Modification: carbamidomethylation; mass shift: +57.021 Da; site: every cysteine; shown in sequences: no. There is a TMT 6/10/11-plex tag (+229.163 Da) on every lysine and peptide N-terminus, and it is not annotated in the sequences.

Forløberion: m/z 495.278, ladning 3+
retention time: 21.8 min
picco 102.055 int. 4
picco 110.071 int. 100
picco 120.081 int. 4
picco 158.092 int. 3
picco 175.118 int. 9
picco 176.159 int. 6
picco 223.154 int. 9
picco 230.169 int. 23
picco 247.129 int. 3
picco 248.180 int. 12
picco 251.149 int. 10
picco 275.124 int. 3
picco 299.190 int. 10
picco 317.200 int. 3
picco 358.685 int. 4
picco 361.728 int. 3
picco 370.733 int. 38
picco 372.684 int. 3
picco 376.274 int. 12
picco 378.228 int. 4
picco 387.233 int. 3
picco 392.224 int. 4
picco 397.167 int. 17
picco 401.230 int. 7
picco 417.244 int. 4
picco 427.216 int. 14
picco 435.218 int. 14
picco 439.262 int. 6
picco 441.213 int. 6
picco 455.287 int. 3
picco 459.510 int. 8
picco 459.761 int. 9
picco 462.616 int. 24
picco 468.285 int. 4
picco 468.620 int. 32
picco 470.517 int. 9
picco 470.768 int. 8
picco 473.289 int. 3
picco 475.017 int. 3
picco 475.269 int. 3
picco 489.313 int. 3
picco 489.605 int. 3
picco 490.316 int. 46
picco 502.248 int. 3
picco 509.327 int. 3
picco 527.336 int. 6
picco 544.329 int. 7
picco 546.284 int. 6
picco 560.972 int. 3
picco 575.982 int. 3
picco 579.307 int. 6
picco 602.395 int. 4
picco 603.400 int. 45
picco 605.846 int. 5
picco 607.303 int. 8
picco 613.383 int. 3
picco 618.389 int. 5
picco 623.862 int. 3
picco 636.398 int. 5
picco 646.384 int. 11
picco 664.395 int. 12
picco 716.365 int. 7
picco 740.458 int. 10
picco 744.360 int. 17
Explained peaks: 110.07 (Imm-H); 223.15 (internal-LH-CO); 230.17 (tag ion); 247.13 (internal-HH-CO); 251.15 (internal-LH); 275.12 (internal-HH); 370.73 (y4++); 372.68 (b4++); 376.27 (y1); 392.22 (b5-H3PO4++); 397.17 (b1); 439.26 (y5++); 441.21 (b5++); 462.62 (parent-H3PO4+++); 473.29 (y2-NH3); 489.61 (parent-NH3+++); 490.32 (y2); 502.25 (internal-HHLN); 509.33 (b3-H3PO4); 544.33 (y7++); 579.31 (a3); 603.40 (y3); 607.30 (b3); 646.38 (b4-H3PO4); 716.37 (a4); 740.46 (y4); 744.36 (b4)
Proposed sequence: S(+79.97)PLHHLNK - 0.99
Bond coverage: 6 of 7; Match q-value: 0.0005; Protein: Uncharacterized protein si:ch211-195b21.5 (si:ch211-195b21.5, A0A8M1QKS5); Residues: 401-408; Taxon: Danio rerio; Order taken from the database: P2-L3

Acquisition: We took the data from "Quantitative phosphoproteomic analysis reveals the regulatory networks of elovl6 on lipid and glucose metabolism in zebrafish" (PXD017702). Species sampled: Danio rerio. Conditions of this sample: material: liver; extract: IMAC phosphopeptide enrichment; tmt mix: wild type and elovl6 knockout livers. The sample was digested using trypsin. Instrument and fragmentation method: Q Exactive Plus, HCD.